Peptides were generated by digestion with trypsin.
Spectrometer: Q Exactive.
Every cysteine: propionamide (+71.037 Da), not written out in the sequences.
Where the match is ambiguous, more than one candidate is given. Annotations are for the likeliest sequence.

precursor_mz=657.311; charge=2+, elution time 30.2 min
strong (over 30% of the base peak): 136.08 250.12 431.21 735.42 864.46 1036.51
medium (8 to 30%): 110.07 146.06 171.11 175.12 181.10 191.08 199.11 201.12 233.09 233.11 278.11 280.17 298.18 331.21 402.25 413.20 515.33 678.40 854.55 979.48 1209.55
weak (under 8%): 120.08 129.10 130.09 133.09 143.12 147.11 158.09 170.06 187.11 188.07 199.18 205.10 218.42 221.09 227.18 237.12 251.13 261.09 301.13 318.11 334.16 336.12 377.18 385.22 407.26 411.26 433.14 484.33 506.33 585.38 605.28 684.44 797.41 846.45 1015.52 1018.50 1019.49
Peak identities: imm(Y) (136.08), y1-17 (158.09), y1 (175.12), int. YG (221.09), a2 (250.12), b2-17 (261.09), b2 (278.11), b3-17 (318.11), y3 (331.21), int. YGD (336.12), y4-17 (385.22), y4 (402.25), b4-17 (433.14), y5 (515.33), y6 (678.40), y7 (735.42), y8-18 (846.45), y8 (864.46), y9 (979.48), y10-18 (1018.50), y10-17 (1019.49), y10 (1036.51)
Putative peptide: NYGDEGYLAGVR [secure]
PTMs: none | Formula: C57H84N16O20 | Calculated mass: 1312.6048 Da | Backbone bonds with an ion: 9 of 11 | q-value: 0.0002 | Neutral mass: 1312.607 Da | Residues whose order the peaks leave open: N1-Y2, G10-V11